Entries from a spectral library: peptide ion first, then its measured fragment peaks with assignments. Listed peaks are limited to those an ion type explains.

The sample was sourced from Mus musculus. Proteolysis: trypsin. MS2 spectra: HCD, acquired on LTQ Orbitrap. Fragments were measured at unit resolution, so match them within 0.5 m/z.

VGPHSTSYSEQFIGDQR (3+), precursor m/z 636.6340
285.18 76 y2-H2O
303.24 97 y2
475.27 100 y4
476.26 22 y4 isotope
588.38 90 y5
589.31 30 y5 isotope
735.48 74 y6
736.40 28 y6 isotope
829.38 31 b8
863.48 31 y7
916.43 40 b9
917.48 22 b9 isotope
1045.48 29 b10
Assignment confidence: 99%

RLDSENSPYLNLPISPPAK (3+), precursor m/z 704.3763
147.14 9 y1
200.19 11 y2-H2O
355.25 22 y7^2
412.31 80 y4
413.29 14 y4 isotope
499.31 29 y5
500.34 13 y5 isotope
601.34 13 b5
612.39 9 y6
687.39 18 a6
701.88 11 b12^2
709.48 100 y7
710.29 21 y7 isotope
715.34 15 b6
784.41 17 b7-H2O
802.41 42 b7
803.40 14 b7 isotope
822.60 9 y8
936.53 24 y9
937.54 11 y9 isotope
1062.54 48 b9
1063.51 20 b9 isotope
1175.63 11 b10
1289.64 23 b11
1290.65 19 b11 isotope
Assignment confidence: 99%

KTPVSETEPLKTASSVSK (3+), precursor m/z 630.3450
212.21 18 b2-H2O
230.21 36 b2
234.18 29 y2
509.38 23 y10^2
689.08 17 y13^2
732.56 48 y14^2
807.55 14 y8
830.45 100 y16^2
872.49 18 b8
881.45 23 y17^2
1017.62 25 y10
1018.59 17 y10 isotope
Assignment confidence: 99%